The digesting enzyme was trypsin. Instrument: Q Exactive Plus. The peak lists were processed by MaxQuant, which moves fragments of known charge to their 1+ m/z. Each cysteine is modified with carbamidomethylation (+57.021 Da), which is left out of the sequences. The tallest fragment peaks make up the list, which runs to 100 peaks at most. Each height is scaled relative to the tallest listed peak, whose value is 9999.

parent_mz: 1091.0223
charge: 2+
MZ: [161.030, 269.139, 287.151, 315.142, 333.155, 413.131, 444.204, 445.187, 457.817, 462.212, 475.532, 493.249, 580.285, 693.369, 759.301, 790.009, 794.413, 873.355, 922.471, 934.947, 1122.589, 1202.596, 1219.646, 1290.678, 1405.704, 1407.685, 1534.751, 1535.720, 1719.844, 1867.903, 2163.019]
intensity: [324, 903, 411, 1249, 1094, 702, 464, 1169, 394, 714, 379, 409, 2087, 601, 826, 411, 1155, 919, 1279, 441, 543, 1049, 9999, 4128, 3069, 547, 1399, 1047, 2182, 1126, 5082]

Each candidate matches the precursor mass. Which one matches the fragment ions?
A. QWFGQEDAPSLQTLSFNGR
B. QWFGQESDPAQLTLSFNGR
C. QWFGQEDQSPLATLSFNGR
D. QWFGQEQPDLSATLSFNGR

A = QWFGQEDAPSLQTLSFNGR.

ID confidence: very strong
Interpreted peaks: y4+ = 493.249, y5+ +S = 580.285, y6+ +L = 693.369, y7+ +T = 794.413, y8+ +Q = 922.471, y10+ +SL = 1122.589, y11+ +P = 1219.646, y12+ +A = 1290.678, y13+ +D = 1405.704, y14+ +E = 1534.751, y16+ +GQ = 1719.844, b2+ +QW = 315.142, b3+ +F = 462.212, y11-NH3+ = 1202.596, b3-H2O+ = 444.204, b3-NH3+ = 445.187, b6-NH3+ = 759.301, b7-H2O+ = 873.355, a2+ = 287.151, internal-FGQ = 333.155